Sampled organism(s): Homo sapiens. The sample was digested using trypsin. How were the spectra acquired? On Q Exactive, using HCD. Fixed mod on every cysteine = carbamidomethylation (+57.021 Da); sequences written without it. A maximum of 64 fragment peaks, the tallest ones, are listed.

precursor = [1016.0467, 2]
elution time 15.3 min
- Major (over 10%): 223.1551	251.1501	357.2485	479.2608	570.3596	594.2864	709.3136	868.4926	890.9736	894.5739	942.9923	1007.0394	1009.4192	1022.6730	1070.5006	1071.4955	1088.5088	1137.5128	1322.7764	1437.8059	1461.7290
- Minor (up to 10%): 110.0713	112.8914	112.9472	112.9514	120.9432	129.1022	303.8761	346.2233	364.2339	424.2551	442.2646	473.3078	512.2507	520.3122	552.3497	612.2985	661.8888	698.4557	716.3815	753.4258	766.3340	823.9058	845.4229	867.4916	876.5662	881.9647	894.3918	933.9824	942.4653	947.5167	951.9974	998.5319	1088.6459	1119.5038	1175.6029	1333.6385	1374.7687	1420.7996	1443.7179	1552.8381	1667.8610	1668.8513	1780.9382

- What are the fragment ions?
  110.0713,imm H
129.1022,y1-18
223.1551,a2
251.1501,b2
346.2233,b3-18
364.2339,b3
424.2551,int. KPPT
473.3078,y4
479.2608,b4
552.3497,y5-18
570.3596,y5
594.2864,b5
661.8888,y12(2+)
698.4557,y6
709.3136,b6
766.3340,b7
876.5662,y8-18
881.9647,y16-18(2+)
890.9736,y16(2+)
894.3918,b8
894.5739,y8
933.9824,b17-18(2+)
942.9923,b17(2+)
947.5167,y17(2+)
1007.0394,precursor-18(2+)
1009.4192,b9
1022.6730,y9
1119.5038,b10-18
1137.5128,b10
1322.7764,y12
1333.6385,b12
1437.8059,y13
1443.7179,b13-18
1461.7290,b13
1552.8381,y14
1667.8610,y15
1780.9382,y16

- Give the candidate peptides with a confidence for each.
  1) HLLDDN[Deamidated]GQDKPVKPPTKK, 99%

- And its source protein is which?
  Calpastatin (CAST, P20810), residues 620 to 637.

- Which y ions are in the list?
  y4, y5, y6, y8, y9, y12, y13, y14, y15, y16 and y17.